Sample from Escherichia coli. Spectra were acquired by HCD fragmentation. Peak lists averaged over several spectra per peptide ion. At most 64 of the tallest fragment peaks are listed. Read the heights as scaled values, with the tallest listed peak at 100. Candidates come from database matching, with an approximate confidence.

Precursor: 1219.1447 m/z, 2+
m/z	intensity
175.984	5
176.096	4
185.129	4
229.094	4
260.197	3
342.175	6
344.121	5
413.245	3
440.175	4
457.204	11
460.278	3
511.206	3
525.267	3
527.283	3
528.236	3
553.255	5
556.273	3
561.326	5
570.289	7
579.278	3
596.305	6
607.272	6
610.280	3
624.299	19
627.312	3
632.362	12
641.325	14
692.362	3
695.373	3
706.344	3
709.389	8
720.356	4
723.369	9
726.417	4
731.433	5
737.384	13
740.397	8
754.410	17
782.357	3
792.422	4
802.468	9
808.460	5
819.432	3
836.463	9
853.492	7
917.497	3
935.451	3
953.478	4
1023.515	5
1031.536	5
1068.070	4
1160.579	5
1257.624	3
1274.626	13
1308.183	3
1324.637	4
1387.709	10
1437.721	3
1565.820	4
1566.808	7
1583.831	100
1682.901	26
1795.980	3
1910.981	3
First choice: ALLDNN[+0.9840]IVPVINENDAVATAEIK - 0.95
Matched intensity: 55%
Protein: Glutamate 5-kinase (proB, P0A7B5)
Position in protein: 123-145
Species: Escherichia coli
Residues the ladder does not order: A1-L2, L3-D4, P9-V10, A20-E21, I22-K23
Fragment annotation: b2 at 185.13, y2 at 260.20, b4 at 413.25, y4 at 460.28, b5 at 527.28, y5 at 561.33, b6-H2O at 624.30, y6 at 632.36, y7 at 731.43, b7-H2O at 737.38, y15(2+) at 792.42, y8 at 802.47, y9 at 917.50, y10 at 1031.54, y11 at 1160.58, y12 at 1274.63, y13 at 1387.71, y15-H2O at 1565.82, y15-NH3 at 1566.81, y15 at 1583.83, y16 at 1682.90, y17 at 1795.98